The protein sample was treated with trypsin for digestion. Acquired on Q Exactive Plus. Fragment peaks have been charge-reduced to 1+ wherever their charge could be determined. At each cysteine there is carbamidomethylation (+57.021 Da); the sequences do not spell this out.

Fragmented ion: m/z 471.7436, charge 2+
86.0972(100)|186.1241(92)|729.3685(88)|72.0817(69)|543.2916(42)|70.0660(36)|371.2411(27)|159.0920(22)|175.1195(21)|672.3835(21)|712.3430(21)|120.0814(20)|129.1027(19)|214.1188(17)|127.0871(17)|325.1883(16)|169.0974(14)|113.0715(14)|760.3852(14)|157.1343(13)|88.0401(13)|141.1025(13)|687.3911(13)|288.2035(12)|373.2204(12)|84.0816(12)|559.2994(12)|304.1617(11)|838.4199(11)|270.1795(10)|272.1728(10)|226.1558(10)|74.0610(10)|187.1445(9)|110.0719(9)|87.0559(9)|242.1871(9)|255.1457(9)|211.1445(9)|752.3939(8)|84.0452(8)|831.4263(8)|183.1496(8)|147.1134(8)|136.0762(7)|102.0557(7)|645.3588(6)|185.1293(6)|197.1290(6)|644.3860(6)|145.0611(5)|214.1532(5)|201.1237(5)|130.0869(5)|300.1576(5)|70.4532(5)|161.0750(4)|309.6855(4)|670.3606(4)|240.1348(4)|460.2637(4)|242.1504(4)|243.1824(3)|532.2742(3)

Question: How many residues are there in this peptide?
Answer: It contains 8 residues.

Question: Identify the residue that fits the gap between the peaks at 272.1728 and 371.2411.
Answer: gap=99.0683; residue=valine (V); residue mass=99.0684

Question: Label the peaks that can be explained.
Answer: {"186.1241": "a2", "729.3685": "y6", "72.0817": "Imm-V", "543.2916": "y5", "70.0660": "Imm-P", "371.2411": "y3", "159.0920": "Imm-W", "175.1195": "y1", "712.3430": "y6-17", "214.1188": "b2", "88.0401": "Imm-D", "272.1728": "y2", "87.0559": "a1", "255.1457": "y2-17", "197.1290": "int(VP)"}

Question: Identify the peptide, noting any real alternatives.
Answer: {"NVWGDVPR": 0.99}

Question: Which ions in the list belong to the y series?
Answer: y1, y2, y3, y5 and y6.

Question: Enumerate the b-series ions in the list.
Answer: b2.

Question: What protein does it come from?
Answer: Pyruvate-flavodoxin oxidoreductase (nifJ, A0A330GG65), residues 46 to 53; number of other genes with the same peptide: 4.